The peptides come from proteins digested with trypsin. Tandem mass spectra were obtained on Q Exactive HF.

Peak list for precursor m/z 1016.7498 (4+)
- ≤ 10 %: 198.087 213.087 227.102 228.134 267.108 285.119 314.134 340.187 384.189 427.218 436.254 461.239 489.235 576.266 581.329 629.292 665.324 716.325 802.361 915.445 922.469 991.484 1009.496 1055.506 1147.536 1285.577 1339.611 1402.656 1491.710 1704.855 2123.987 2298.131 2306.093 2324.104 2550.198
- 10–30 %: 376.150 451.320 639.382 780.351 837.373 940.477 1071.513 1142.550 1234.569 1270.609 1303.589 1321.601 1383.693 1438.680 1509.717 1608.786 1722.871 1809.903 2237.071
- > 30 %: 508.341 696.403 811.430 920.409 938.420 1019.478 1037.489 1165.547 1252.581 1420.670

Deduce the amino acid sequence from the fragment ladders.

Precursor: m/z 1016.7498; charge: 4+; neutral mass: 4062.970 Da.

y series, read from the C-terminus, starting from water plus a proton (19.018):
y1 451.320: +432.302 = K(+304.21)
y2 508.341: +57.021 = G
y3 639.382: +131.041 = M
y4 696.403: +57.021 = G
y5 811.430: +115.027 = D
y6 940.477: +129.047 = E
y7 1071.513: +131.036 = M
y8 1142.550: +71.037 = A
y9 1270.609: +128.059 = Q
y10 1383.693: +113.084 = L/I
y? 1722.871: +339.178 = a gap, left open
y? 1809.903: +87.032 = S
y? 2298.131: +488.228 = a gap, left open
From: last y ion; to: whole peptide (MH+); difference: 1765.85 = a gap, left open

With a proton (1.007) as the starting point, the b ladder from the N-terminus reads:
b1 436.254: +435.247 = M with the terminal +304.21
b3 665.324: +229.070 = possibly D + N
b4 780.351: +115.027 = D
b5 837.373: +57.022 = G
b6 938.420: +101.047 = T
b7 1037.489: +99.069 = V
b8 1165.547: +128.058 = Q
b9 1252.581: +87.034 = S
b10 1339.611: +87.030 = S
b11 1438.680: +99.069 = V
b12 1509.717: +71.037 = A
b13 1608.786: +99.069 = V

Joining the ladders at b 1608.786 and y 2298.131: 158.07 = possibly A + S, or G + T

Reading, N- to C-terminus: (+304.21)-M[229.070]DGTVQSSVAV[158.07][488.228]S[339.178]LQAMEDGMGK(+304.21) (unresolved stretches are given as masses). Mass does not tell L from I, so L stands for either.

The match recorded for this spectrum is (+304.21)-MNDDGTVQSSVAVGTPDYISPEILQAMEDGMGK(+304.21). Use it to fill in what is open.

The gap of 229.070 is ND, calculated 229.070.
The gap of 158.07 is GT, calculated 158.069.
The gap of 488.228 is PDYI, calculated 488.227.
The gap of 339.178 is PEI, calculated 339.179.
Its calculated mass is 4062.972 Da, and the precursor gives 4062.970.

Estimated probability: 0.99
Peak annotations: b7 = 1037.49, b6 = 938.42, y2 = 508.34, b7-H2O = 1019.48, b6-H2O = 920.41, y4 = 696.40, b9 = 1252.58, b8 = 1165.55, b11-H2O = 1420.67, y5 = 811.43, y7 = 1071.51, b10-H2O = 1321.60, y8 = 1142.55, y6 = 940.48, y13 = 1722.87, b12 = 1509.72, b13 = 1608.79, b9-H2O = 1234.57, y1 = 451.32, int. PDY = 376.15, b4 = 780.35, y10 = 1383.69, y9 = 1270.61, b5 = 837.37, y3 = 639.38, b11 = 1438.68, y14 = 1809.90, b19-H2O = 2237.07, b8-H2O = 1147.54, int. PE = 227.10, int. VQ = 228.13, int. PEI = 340.19, int. PD = 213.09, b10 = 1339.61, int. PDYIS = 576.27, y18 = 2298.13, int. TPD = 314.13, b18-H2O = 2123.99, b20-H2O = 2324.10, b3 = 665.32, int. PDYI = 489.24, y6-H2O = 922.47, int. YISP = 461.24, int. PEILQ = 581.33, a7 = 1009.50, b12-H2O = 1491.71, y13-H2O = 1704.86, int. ISPE = 427.22, b1 = 436.25, b22-H2O = 2550.20